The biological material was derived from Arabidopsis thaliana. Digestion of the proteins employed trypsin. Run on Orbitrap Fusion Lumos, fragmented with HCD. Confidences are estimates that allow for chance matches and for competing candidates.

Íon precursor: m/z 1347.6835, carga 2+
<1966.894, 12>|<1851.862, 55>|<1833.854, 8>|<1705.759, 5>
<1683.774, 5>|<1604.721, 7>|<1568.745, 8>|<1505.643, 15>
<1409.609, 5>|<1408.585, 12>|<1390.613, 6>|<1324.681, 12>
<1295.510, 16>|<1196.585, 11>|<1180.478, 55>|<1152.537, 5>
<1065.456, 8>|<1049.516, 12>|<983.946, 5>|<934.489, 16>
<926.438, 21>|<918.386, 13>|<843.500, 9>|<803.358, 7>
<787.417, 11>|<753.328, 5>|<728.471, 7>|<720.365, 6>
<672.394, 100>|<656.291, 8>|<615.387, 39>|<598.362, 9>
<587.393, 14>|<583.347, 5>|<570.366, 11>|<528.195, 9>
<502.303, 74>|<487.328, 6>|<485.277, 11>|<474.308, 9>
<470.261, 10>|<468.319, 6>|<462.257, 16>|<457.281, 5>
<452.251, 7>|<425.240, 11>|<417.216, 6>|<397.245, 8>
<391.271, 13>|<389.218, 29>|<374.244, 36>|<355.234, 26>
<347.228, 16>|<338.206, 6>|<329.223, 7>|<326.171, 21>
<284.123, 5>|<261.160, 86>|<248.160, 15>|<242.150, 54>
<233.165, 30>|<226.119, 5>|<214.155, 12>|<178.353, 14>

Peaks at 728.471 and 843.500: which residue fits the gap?
The gap amounts to 115.029; the matching residue is aspartate (D) at residue mass 115.027.

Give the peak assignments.
internal IQ-CO = 214.155; a2 = 233.165; internal IQ = 242.150; y2 = 248.160; b2 = 261.160; internal DPA = 284.123; internal IDP = 326.171; y3 = 347.228; internal IQI = 355.234; b3 = 374.244; internal FIQ = 389.218; internal PLDV = 425.240; y4 = 462.257; internal IQII = 468.319; internal QIID = 470.261; a4 = 474.308; b4-NH3 = 485.277; b4 = 502.303; internal PADED = 528.195; a5 = 587.393; b5-NH3 = 598.362; b5 = 615.387; internal PADEDK = 656.291; y6 = 672.394; b6 = 728.471; y7 = 787.417; b7 = 843.500; y16^2 = 926.438; y8 = 934.489; y17^2 = 983.946; y9 = 1049.516; y10 = 1196.585; y11 = 1324.681; y13 = 1568.745; y14 = 1683.774; y16-H2O = 1833.854; y16 = 1851.862; y17 = 1966.894

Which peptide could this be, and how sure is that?
LFIQIIDPADEDKFDFDPLDVTK (99%)

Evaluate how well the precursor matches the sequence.
Against the calculated m/z of 1347.6811, the error is +1.8 ppm.

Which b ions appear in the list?
b2, b3, b4, b5, b6 and b7.